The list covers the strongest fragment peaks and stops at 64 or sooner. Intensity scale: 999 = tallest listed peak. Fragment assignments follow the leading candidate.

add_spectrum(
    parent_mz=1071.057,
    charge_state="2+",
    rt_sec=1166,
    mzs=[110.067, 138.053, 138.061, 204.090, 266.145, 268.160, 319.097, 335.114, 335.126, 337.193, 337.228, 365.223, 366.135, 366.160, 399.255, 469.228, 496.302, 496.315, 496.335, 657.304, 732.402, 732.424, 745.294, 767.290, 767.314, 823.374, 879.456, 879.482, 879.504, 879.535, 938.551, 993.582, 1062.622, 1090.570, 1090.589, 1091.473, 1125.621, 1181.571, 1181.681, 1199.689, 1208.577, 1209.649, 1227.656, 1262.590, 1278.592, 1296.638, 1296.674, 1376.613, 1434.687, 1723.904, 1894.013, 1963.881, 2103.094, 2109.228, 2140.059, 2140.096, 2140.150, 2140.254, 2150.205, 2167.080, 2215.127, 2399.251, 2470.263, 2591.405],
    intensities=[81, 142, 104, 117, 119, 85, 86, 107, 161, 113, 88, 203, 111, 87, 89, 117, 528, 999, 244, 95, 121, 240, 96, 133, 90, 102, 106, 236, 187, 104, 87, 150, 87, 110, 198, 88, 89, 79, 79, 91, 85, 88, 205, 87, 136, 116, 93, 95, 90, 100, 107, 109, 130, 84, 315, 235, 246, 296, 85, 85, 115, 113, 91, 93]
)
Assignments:
399.255,y4
496.315,y5
1262.590,y12
732.424,b6
879.482,b7
1090.570,b9
1227.656,b10
823.374,b14(2+)
1209.649,b10-18
110.067,a1
365.223,int. PPAV
What it could be: {"HPDRIIFPNHACEDPPAVL": "90%"}
Calculated monoisotopic mass: 2140.0524 Da
Explained intensity: 26%
Cleavages seen: 6 of 18
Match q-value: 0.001
Protein match: Low-density lipoprotein receptor-related protein 10 (LRP10, Q7Z4F1)
Location: 17-35
Residues the ladder does not order: H1-I6, P8-N9, A11-D14, P16-L19

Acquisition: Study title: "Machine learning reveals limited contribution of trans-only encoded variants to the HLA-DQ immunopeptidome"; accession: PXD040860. Sample: Homo sapiens. Conditions of this sample: run type: fraction series; strain: IHW09060; material: HLA-homozygous B lymphoblastoid cells; medium: RPMI with 15% fetal bovine serum and sodium pyruvate; extract: HLA-DQ-bound peptides (SPVL3 antibody affinity eluate); fraction: RP-HPLC fraction 22. The workflow contained no protease digestion step. Data acquired on TripleTOF 5600.